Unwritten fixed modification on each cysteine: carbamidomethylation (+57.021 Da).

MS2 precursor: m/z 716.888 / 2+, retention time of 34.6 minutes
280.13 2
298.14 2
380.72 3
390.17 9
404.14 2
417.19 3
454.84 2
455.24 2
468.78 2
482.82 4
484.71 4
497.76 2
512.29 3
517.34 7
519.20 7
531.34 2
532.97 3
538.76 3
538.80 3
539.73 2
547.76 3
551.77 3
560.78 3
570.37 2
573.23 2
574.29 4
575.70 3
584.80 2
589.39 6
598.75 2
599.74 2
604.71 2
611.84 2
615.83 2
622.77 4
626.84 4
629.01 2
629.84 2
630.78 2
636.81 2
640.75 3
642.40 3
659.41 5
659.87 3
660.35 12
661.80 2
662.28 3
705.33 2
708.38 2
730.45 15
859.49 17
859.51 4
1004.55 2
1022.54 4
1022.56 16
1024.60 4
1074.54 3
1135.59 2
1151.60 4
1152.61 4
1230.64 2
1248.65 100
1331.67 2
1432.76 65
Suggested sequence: LAPEYEAAATRLK (0.99)
Mods: none
Elemental formula: C64H105N17O20
Calculated monoisotopic mass: 1431.7722 Da
Source protein: Protein disulfide-isomerase A3 (PDIA3, P38657)
Observed mass: 1431.761 Da
Order taken from the database: T10-K13
Annotated peaks: 517.34 (y4), 659.41 (y6), 730.45 (y7), 859.49 (y8), 1022.56 (y9), 1151.60 (y10), 1248.65 (y11), 660.35 (y12^2), 574.29 (b5), 570.37 (y5-H2O), 642.40 (y6-NH3), 1004.55 (y9-H2O), 1230.64 (y11-H2O), 615.83 (y11-H2O^2), 708.38 (prec-NH3^2), 1432.76 (prec), 280.13 (int APE-H2O), 298.14 (int APE), 390.17 (int PEY), 519.20 (int PEYE)

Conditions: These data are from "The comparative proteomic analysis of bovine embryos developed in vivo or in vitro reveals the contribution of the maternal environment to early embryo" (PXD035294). The sample analysed here came from Bos taurus. The sample: material: pool of 4 embryos; time: blastocyst. Proteolysis: trypsin. Note that the instrument was timsTOF.